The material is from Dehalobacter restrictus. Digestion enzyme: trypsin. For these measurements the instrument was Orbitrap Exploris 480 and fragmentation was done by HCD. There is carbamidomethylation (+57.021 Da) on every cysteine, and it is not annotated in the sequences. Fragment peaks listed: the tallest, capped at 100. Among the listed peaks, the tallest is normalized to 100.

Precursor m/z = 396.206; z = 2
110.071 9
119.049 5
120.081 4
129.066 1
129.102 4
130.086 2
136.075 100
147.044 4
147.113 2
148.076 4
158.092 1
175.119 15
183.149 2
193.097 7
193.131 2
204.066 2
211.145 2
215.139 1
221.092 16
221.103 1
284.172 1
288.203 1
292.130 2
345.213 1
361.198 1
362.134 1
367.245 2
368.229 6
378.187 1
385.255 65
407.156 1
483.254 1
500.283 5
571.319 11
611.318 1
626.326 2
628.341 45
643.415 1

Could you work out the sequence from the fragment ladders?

The precursor has m/z 396.206 and charge 2+, which gives a neutral mass of 790.397 Da.

y ladder, read from the C-terminal end, beginning with water plus a proton (19.018):
y1 175.119: +156.101 = R
y2 288.203: +113.084 = L/I
y3 385.255: +97.052 = P
y4 500.283: +115.028 = D
y5 571.319: +71.036 = A
y6 628.341: +57.022 = G
MH+ minus the last y ion: 163.06 = Y

In the b series, reading runs from the N-terminus and begins at a proton (1.007):
b2 221.092: +220.085 = possibly G + Y (order not shown)
b3 292.130: +71.038 = A
b4 407.156: +115.026 = D
The whole peptide (MH+ - H2O) lies 366.24 above the last b ion, matching an unread stretch

The peptide YGADPIR is the match, with a theoretical mass of 790.397 Da. The steps do not tell L from I, so the letters chosen there are not shown by the ladders.

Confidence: 99%
Identified fragments: int GA (129.07) | imm Y (136.08) | y1-NH3 (158.09) | y1 (175.12) | int PI-CO (183.15) | a2 (193.10) | int PI (211.15) | b2 (221.09) | y2 (288.20) | b3 (292.13) | y3-H2O (367.25) | y3-NH3 (368.23) | y3 (385.26) | b4 (407.16) | y4-NH3 (483.25) | y4 (500.28) | y5 (571.32) | y6-NH3 (611.32) | y6 (628.34)